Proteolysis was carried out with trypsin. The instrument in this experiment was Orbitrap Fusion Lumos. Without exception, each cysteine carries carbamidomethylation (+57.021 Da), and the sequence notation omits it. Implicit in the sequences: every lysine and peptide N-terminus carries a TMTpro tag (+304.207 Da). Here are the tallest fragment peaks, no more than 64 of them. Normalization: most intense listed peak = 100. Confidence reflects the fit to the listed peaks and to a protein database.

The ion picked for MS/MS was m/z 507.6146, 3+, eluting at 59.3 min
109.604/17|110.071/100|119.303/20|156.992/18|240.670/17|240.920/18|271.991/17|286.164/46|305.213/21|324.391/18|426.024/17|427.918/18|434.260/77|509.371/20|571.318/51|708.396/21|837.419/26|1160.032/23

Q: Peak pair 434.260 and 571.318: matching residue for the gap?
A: The residue matching the gap of 137.058 is histidine (H), residue mass 137.059.

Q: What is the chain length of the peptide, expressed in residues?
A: It has 9 residues.

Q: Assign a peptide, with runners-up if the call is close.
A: EHLELFWSR - 0.99

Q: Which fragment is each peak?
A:
ion	m/z
imm(H)	110.071
b2++	286.164
b1+	434.260
b2+	571.318
y5+	708.396

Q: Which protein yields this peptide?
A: Clathrin heavy chain 1 (Cltc, Q68FD5), residues 1334 to 1342 (not unique: other genes encoding it, 1).

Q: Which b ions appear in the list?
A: b1 and b2.